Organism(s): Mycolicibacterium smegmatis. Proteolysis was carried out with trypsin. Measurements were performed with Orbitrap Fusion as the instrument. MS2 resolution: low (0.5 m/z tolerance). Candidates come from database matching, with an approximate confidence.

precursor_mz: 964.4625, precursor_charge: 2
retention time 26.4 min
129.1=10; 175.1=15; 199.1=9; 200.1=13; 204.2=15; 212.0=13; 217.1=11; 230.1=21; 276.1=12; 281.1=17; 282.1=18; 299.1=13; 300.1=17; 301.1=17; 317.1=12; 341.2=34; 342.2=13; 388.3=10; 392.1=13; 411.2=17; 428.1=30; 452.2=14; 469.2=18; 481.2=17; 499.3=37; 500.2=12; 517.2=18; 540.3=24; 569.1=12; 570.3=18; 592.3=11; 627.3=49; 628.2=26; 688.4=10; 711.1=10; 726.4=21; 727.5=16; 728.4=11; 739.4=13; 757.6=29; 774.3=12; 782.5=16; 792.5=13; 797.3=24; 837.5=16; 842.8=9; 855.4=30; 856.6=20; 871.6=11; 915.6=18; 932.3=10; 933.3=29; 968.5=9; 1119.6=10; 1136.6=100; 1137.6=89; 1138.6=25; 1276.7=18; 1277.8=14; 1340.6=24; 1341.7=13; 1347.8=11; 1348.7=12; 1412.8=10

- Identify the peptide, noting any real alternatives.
  ESTQAAGM[+15.9949]PAIEVSAQHGK
Confidence in the match: 99%

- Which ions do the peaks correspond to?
  204.2 -> y2, 341.2 -> y3, 469.2 -> y4, 540.3 -> y5, 627.3 -> y6, 726.4 -> y7, 855.4 -> y8, 968.5 -> y9, 1136.6 -> y11, 1340.6 -> y13, 856.6 -> y17++, 217.1 -> b2, 517.2 -> b5, 129.1 -> y1-H2O, 452.2 -> y4-NH3, 199.1 -> b2-H2O, 300.1 -> b3-H2O, 428.1 -> b4-H2O, 499.3 -> b5-H2O, 570.3 -> b6-H2O, 774.3 -> b8-H2O, 1137.6 -> y11 isotope, 1341.7 -> y13 isotope

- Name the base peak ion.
  For m/z 1136.6, the assignment is y11: the last 11 residues (PAIEVSAQHGK), charge 1+.